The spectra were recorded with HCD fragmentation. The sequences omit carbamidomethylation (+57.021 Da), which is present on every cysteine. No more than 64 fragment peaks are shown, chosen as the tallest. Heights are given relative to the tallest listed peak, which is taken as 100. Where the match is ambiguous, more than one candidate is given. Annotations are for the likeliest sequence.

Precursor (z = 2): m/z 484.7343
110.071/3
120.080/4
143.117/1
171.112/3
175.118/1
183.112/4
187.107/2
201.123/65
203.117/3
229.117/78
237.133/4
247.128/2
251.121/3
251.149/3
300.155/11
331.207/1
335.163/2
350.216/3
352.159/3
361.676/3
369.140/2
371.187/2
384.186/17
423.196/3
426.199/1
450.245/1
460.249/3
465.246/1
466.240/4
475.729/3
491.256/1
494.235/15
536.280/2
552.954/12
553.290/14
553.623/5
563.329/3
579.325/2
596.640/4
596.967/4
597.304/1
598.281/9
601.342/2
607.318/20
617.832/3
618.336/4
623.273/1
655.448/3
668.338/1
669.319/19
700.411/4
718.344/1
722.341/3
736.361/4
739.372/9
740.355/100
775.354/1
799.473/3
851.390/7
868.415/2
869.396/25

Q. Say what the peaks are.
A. 247.128 is y2, 384.186 is y3, 598.281 is y5, 669.319 is y6, 335.163 is y6^2, 740.355 is y7, 869.396 is y8, 229.117 is b2, 300.155 is b3, 371.187 is b4, 722.341 is b7, 361.676 is b7^2, 465.246 is y4-H2O, 851.390 is y8-H2O, 426.199 is y8-H2O^2, 201.123 is a2, 475.729 is precursor-H2O^2, 237.133 is internal-VH, 251.149 is internal-HI, 350.216 is internal-VHI, 352.159 is internal-N[+0.9840]VH, 423.196 is internal-AN[+0.9840]VH, 110.071 is immonium H

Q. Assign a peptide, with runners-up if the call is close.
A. VEAAN[+0.9840]VHID, 98%

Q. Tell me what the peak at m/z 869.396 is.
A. The ion y8 accounts for m/z 869.396: the last 8 residues (EAANVHID), charge 1+.

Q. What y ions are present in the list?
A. y2, y3, y5, y6, y7 and y8.

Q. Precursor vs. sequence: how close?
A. The m/z should be 484.7378 in theory, so the error is -7.2 ppm.